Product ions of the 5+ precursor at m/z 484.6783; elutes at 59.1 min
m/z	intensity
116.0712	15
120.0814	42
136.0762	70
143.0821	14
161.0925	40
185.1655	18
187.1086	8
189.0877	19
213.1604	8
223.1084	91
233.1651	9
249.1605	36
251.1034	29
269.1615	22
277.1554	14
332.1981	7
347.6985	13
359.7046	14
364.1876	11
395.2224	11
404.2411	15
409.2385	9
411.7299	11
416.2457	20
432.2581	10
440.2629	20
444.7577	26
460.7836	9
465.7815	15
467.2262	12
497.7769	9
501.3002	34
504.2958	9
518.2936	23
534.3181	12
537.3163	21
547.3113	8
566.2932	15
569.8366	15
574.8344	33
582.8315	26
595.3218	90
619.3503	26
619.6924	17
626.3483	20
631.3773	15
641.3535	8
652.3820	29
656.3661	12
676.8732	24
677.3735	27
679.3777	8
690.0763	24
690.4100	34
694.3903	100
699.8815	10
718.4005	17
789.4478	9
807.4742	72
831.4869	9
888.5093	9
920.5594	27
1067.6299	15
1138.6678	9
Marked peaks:
432.2581,y3
595.3218,y4
694.3903,y5
347.6985,y5²⁺
807.4742,y6
404.2411,y6²⁺
920.5594,y7
460.7836,y7²⁺
1067.6299,y8
534.3181,y8²⁺
1138.6678,y9
569.8366,y9²⁺
652.3820,y16³⁺
690.0763,y17³⁺
189.0877,b2
641.3535,b11²⁺
676.8732,b12²⁺
161.0925,a2
185.1655,int LV-CO
213.1604,int LV
223.1084,int SY-CO
249.1605,int YL-CO
251.1034,int SY
277.1554,int YL
332.1981,int AFL
364.1876,int SYL
120.0814,imm. F
136.0762,imm. Y
677.3735,b12²⁺ iso1
690.4100,y17³⁺ iso1
Proposed peptide: TSYLVLRPHDVAFLLVYREK (0.99)
PTMs: none
Protein: Disintegrin and metalloproteinase domain-containing protein 2 (ADAM2, Q99965)
Taxon: Homo sapiens
Measured neutral mass: 2418.355 Da
Order not shown by the fragments: T1-S2, V5-V11, R18-K20

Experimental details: Taxon: Homo sapiens. The proteins were cleaved with trypsin. Fragmentation | HCD.